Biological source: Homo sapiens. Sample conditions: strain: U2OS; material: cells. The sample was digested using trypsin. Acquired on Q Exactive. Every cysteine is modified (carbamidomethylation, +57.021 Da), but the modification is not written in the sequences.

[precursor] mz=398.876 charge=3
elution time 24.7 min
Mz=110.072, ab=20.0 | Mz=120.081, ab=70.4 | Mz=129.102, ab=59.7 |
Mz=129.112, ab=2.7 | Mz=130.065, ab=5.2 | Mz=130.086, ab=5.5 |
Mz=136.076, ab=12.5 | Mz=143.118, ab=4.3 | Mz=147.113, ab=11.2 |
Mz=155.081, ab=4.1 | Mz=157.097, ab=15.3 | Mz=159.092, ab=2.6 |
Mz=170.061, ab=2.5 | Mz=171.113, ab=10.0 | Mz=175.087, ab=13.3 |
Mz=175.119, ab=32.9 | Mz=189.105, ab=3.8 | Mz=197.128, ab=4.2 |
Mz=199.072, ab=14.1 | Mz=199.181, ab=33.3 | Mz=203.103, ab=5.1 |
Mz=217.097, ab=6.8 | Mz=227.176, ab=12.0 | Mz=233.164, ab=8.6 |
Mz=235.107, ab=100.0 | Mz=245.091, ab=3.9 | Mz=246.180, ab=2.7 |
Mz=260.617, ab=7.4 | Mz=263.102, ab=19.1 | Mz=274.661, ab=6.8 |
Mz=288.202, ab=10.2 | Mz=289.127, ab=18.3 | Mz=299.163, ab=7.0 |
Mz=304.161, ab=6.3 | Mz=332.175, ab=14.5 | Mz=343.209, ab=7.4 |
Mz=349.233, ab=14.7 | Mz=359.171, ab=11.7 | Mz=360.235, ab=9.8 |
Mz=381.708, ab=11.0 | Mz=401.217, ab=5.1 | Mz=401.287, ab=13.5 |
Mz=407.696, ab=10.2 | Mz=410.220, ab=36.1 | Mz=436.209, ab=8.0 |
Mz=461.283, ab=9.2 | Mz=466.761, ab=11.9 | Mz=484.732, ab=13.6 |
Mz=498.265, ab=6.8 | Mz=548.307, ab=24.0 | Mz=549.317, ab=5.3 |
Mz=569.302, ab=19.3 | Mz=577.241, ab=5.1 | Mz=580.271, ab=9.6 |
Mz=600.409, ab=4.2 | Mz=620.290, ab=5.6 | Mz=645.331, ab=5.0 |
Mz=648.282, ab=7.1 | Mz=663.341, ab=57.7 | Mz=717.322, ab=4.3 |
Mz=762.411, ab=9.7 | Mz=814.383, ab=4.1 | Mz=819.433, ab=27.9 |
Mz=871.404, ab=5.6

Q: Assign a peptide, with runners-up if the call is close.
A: DFIGVDSTGKR (99%)

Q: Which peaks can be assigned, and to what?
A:
mz,ion
120.081,immonium F
129.102,internal GV-CO
129.112,immonium R
143.118,internal IG-CO
157.097,internal GV
171.113,internal IG
175.119,y1
235.107,a2
245.091,b2-H2O
263.102,b2
274.661,y5^2+
332.175,y6^2+
343.209,y3-NH3
360.235,y3
381.708,y7^2+
401.217,y8-H2O^2+
410.220,y8^2+
461.283,y4
466.761,y9^2+
645.331,y6-H2O
663.341,y6
762.411,y7
819.433,y8

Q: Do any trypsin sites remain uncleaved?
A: The peptide has 1, after K10.

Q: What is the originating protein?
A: Translation initiation factor eIF2B subunit gamma (EIF2B3, Q9NR50), residues 156 to 166.